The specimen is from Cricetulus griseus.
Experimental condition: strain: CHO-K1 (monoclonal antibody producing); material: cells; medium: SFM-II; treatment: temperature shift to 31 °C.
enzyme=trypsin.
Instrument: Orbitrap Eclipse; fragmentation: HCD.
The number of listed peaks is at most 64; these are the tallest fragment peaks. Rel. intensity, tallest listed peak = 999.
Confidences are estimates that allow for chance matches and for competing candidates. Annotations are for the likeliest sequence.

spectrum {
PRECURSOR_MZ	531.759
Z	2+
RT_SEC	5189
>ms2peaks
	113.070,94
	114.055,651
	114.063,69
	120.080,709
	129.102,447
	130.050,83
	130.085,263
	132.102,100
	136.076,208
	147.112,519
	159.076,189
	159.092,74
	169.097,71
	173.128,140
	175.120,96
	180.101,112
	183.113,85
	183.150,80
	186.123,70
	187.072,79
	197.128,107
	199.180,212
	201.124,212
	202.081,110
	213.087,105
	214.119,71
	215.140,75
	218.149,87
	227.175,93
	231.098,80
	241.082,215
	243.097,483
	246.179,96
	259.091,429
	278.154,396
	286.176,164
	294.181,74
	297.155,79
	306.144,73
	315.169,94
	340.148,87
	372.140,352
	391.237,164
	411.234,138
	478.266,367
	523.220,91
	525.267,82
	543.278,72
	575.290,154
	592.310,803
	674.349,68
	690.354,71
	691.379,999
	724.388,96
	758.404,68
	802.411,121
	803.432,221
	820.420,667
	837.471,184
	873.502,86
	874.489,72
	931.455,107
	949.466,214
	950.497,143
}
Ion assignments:
| m/z | ion |
|---|---|
| 691.379 | y6 |
| 592.310 | y5 |
| 820.420 | y7 |
| 114.055 | b1 |
| 147.112 | y1 |
| 243.097 | b2 |
| 129.102 | y1-H2O |
| 259.091 | internal-EE |
| 278.154 | y2 |
| 478.266 | y4 |
| 372.140 | b3 |
| 130.085 | y1-NH3 |
| 241.082 | internal-EE-H2O |
| 949.466 | y8 |
| 201.124 | internal-SL |
| 391.237 | y3 |
| 575.290 | y5-NH3 |
| 173.128 | internal-SL-CO |
| 802.411 | y7-H2O |
| 202.081 | internal-NS |
| 931.455 | y8-H2O |
| 183.113 | internal-SL-H2O |
| 231.098 | internal-EE-CO |
| 214.119 | internal-VN |
| 186.123 | internal-VN-CO |
| 674.349 | y6-NH3 |
Top hit: (+42.01)-AEEVNSLMK 99%
Mods: acetylation on the N-terminus
Elemental formula: C44H75N11O17S
Monoisotopic mass: 1061.5063 Da
Neutral mass: 1061.503 Da
Residues the ladder does not order: none